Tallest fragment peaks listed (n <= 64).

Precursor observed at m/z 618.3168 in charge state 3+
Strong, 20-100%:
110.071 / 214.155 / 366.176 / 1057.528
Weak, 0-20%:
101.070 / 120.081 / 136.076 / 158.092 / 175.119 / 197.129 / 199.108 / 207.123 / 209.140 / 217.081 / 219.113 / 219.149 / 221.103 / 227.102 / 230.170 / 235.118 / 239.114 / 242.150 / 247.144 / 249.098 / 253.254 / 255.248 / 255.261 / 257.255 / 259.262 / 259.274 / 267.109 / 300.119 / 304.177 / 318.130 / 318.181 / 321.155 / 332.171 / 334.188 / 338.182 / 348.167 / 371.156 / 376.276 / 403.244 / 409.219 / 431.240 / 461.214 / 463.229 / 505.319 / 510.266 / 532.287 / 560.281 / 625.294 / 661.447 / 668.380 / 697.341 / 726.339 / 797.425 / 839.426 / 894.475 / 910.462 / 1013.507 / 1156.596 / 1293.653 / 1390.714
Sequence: HEVPPHVFAITDTAYR (prob. 99%)
Elemental formula: C85H125N23O24
Calculated monoisotopic mass: 1851.9268 Da
Error: +1.0 ppm
Explained intensity: 68%
Backbone bonds with an ion: 14 of 15
Neutral mass: 1851.929 Da
Stretches of unproven order: H1-E2
Assigned peaks: y(1) at 175.119, y(2) at 338.182, y(3) at 409.219, y(4) at 510.266, y(5) at 625.294, y(6) at 726.339, y(7) at 839.426, y(8) at 910.462, y(9) at 1057.528, y(10) at 1156.596, y(11) at 1293.653, y(12) at 1390.714, b(2) at 267.109, b(3) at 366.176, b(4) at 463.229, b(5) at 560.281, b(6) at 697.341, y(1)-NH3 at 158.092, y(2)-NH3 at 321.155, b(2)-H2O at 249.098, b(3)-H2O at 348.167, a(2) at 239.114, a(5) at 532.287, internal VP at 197.129, internal PH-CO at 207.123, internal TD at 217.081, internal FA at 219.113, internal VF-CO at 219.149, internal PH at 235.118, internal VF at 247.144, internal TDT-H2O at 300.119, internal TDT at 318.130, internal VFA at 318.181, internal PPH at 332.171, internal PHV at 334.188, internal VPPH at 431.240, imm H at 110.071, imm F at 120.081, imm Y at 136.076

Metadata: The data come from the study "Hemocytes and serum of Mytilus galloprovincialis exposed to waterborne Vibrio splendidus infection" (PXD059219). Origin (species): Mytilus galloprovincialis. Experimental condition: run type: fraction series; material: hemocytes; tmt mix: 5 control and 5 Vibrio splendidus infected pools; fraction: high pH fraction 3. Digestion was done with trypsin. Data were collected on LTQ Orbitrap Elite.